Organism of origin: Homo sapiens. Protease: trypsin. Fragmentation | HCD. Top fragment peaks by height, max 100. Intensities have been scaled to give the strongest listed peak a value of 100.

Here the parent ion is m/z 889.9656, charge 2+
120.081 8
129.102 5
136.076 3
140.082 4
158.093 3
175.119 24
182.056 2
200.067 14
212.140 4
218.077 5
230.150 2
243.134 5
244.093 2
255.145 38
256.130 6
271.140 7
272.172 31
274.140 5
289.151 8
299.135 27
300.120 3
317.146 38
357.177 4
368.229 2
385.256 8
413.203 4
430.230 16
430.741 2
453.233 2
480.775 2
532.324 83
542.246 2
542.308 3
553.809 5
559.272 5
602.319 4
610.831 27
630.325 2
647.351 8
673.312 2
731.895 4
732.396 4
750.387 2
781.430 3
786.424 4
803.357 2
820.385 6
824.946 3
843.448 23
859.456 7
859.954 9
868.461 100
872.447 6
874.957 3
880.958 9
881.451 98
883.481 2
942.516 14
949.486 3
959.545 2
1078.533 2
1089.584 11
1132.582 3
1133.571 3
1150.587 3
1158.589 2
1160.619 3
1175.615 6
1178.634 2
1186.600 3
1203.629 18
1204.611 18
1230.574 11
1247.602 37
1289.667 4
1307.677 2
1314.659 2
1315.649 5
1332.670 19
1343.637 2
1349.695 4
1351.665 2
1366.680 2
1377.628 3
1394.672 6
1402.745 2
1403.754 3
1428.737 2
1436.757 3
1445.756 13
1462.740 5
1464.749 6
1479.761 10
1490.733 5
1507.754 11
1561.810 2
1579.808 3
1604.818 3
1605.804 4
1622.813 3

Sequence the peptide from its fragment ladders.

The precursor sits at m/z 889.9656 with charge 2+, so the neutral mass is 1777.917 Da.

y ladder from the C-terminus, baseline water + proton = 19.018:
y1 175.119: +156.101 = R
y2 272.172: +97.053 = P
y3 385.256: +113.084 = L/I
y4 532.324: +147.068 = F
y5 647.351: +115.027 = D
y? 959.545: +312.194 = tentatively R + R
y? 1349.695: +390.150 = a gap that this step does not resolve
What is left from the last y ion to MH+: 429.23 = a gap that this step does not resolve

b ions read from the N-terminal end; the starting point is a proton (1.007):
b2 218.077: +217.070 = a gap, perhaps C(+57.02) + G
b3 317.146: +99.069 = V
b4 430.230: +113.084 = L/I
b5 559.272: +129.042 = E
b6 673.312: +114.040 = N
b7 820.385: +147.073 = F
b? 1132.582: +312.197 = tentatively R + R
b? 1247.602: +115.020 = D
b? 1394.672: +147.070 = F
b? 1507.754: +113.082 = L/I
b? 1604.818: +97.064 = P
Gap between the last b ion and the whole peptide (MH+, less water): 156.10 = R

The steps fix [gap 217.070]VLENF[gap 312.197]DFLPR, where a mass stands for residues that they leave open. Each L may be isoleucine.

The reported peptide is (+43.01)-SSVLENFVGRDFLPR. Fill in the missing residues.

217.070 = (+43.01)-SS (calculated 217.070)
312.197 = VGR (calculated 312.191)
Peptide mass: 1777.911 Da (calculated).

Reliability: secure, 99%
Peak assignments:
175.119 y1
272.172 y2
385.256 y3
532.324 y4
647.351 y5
430.741 y7++
959.545 y8
553.809 y9++
610.831 y10++
1349.695 y11
731.895 y12++
781.430 y13++
824.946 y14++
218.077 b2
317.146 b3
430.230 b4
559.272 b5
673.312 b6
820.385 b7
1132.582 b10
1247.602 b11
1394.672 b12
1507.754 b13
1604.818 b14
158.093 y1-NH3
255.145 y2-NH3
368.229 y3-NH3
630.325 y5-NH3
786.424 y6-NH3
843.448 y7-NH3
942.516 y8-NH3
1089.584 y9-NH3
1203.629 y10-NH3
602.319 y10-NH3++
1332.670 y11-NH3
1445.756 y12-NH3
200.067 b2-H2O
299.135 b3-H2O
803.357 b7-NH3
1230.574 b11-NH3
1490.733 b13-NH3
289.151 a3
1366.680 a12
1479.761 a13
880.958 parent-H2O++
881.451 parent-NH3++
243.134 internal LE
244.093 internal EN
357.177 internal LEN
120.081 imm. F
732.396 y12++ M+1